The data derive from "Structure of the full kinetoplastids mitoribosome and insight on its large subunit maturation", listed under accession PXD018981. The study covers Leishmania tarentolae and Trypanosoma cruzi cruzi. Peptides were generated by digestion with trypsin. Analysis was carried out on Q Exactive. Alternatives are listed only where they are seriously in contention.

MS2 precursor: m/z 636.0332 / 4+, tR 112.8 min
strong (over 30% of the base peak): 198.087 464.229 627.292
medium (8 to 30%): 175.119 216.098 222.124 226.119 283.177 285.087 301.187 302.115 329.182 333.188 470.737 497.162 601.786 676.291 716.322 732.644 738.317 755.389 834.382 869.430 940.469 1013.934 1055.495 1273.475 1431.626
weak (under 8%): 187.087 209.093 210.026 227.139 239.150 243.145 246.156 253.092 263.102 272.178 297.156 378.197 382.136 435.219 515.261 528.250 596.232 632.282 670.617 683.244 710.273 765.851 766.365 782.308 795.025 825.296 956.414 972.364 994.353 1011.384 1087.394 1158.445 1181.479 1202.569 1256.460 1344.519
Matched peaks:
ion	m/z
y(5)	627.29
b(3)-H2O	198.09
y(4)	464.23
a(4)	301.19
y(6)	755.39
y(3)	333.19
y(7)	869.43
y(18)(3+)	738.32
y(1)	175.12
y(17)(3+)	676.29
y(8)	940.47
y(10)(2+)	601.79
b(3)	216.10
y(8)(2+)	470.74
int. WD	302.12
y(12)(2+)	716.32
y(9)	1055.50
int. DEDH	497.16
y(17)(2+)	1013.93
y(12)	1431.63
y(14)(2+)	834.38
b(4)	329.18
y(6)(2+)	378.20
y(13)(2+)	765.85
int. NK	243.15
y(7)(2+)	435.22
int. DH	253.09
y(2)	246.16
y(20)(3+)	795.03
y(10)	1202.57
y(9)(2+)	528.25
int. EDH	382.14
y(16)(2+)	956.41
b(5)	515.26
int. DF	263.10
Proposed peptide: GTGLWDEDHVNDFDANKYMSAR 99%
Mods: none
Explained intensity: 72%
Bonds covered: 18 of 21
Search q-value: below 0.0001
Protein match: Uncharacterized protein (LtaPh_3301000, A0A640KPW1)
Location: 23-44
Stretches of unproven order: G1-T2, E7-D8, N11-D12